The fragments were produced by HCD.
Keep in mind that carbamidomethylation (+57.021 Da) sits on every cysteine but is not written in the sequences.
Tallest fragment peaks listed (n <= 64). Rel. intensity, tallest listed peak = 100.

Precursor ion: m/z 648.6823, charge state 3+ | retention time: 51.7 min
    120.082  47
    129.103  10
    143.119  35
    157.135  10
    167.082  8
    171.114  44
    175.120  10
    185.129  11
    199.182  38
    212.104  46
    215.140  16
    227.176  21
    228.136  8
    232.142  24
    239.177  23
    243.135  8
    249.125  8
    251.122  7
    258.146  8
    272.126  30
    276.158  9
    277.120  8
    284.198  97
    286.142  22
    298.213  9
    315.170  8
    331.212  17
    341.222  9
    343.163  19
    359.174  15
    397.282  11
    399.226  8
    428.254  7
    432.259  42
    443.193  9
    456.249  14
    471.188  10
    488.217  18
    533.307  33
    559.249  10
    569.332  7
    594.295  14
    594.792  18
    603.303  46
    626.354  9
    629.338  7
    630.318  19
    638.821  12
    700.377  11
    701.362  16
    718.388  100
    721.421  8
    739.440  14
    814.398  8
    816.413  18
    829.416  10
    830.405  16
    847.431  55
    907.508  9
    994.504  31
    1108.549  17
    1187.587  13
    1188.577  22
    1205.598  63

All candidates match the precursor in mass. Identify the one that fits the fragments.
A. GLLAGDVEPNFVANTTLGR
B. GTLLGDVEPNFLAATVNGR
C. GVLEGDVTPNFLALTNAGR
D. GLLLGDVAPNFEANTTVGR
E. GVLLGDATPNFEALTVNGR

D, which is GLLLGDVAPNFEANTTVGR. The number of matched b and y ions is 5 for A, 2 for B, 4 for C, 17 for D and 3 for E.

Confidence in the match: near certain
Annotation:
120.082,imm F
143.119,a2
171.114,b2
175.120,y1
199.182,int(LL-CO)
212.104,int(PN)
227.176,int(LL)
232.142,y2
249.125,int(FE-CO)
258.146,int(TVG)
272.126,int(GDV)
277.120,int(FE)
284.198,b3
286.142,int(LGD)
315.170,y6-H2O^2
331.212,y3
343.163,int(GDVA)
359.174,int(PNF)
397.282,b4
399.226,int(LLGD)
432.259,y4
488.217,int(PNFE)
533.307,y5
569.332,b6
594.295,y11-H2O^2
594.792,y11-NH3^2
603.303,y11^2
629.338,y6-H2O
630.318,y6-NH3
638.821,y12^2
700.377,y7-H2O
701.362,y7-NH3
718.388,y7
739.440,b8
829.416,y8-H2O
830.405,y8-NH3
847.431,y8
994.504,y9
1108.549,y10
1187.587,y11-H2O
1188.577,y11-NH3
1205.598,y11